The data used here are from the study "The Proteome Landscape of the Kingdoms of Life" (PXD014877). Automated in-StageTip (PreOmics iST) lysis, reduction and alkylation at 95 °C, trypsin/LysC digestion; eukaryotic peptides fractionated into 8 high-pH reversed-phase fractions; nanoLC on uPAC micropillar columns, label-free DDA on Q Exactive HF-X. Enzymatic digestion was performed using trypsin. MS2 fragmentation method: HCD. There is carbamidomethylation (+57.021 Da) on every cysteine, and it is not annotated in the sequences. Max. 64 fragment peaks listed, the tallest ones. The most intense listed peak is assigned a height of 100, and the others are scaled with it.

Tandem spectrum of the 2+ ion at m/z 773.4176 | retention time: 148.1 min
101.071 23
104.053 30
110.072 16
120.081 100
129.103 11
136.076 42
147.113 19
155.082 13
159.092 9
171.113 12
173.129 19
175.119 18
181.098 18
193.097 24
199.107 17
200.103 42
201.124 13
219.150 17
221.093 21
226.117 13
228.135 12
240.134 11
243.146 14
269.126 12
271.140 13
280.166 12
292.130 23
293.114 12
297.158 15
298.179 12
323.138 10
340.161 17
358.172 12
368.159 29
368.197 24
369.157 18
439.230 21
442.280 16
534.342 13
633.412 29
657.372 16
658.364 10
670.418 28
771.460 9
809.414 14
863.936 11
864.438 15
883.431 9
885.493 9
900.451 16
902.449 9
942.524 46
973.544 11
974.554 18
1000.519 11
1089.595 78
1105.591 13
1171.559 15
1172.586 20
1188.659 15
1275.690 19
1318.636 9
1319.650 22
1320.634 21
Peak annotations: 120.081 Imm-F, 1089.595 y10, 942.524 y9, 200.103 b3, 670.418 y6, 101.071 a2, 439.230 b6-H2O, 147.113 y1, 1275.690 y12, 340.161 b5-H2O, 1188.659 y11, 243.146 a4, 271.140 b4, 358.172 b5, 129.103 y1-H2O, 771.460 y7, 885.493 y8
Match: AGAASVFGNTPLDVVK
Reliability: 99%
PTMs: none
Chemical formula: C69H112N18O22
Theoretical neutral mass: 1544.8199 Da
Intensity explained: 38%
Bonds covered: 9 of 15
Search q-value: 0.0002
Observed mass: 1544.821 Da
Cleavage: one end was not made by the enzyme
Stretches of unproven order: A1-A3, P11-V15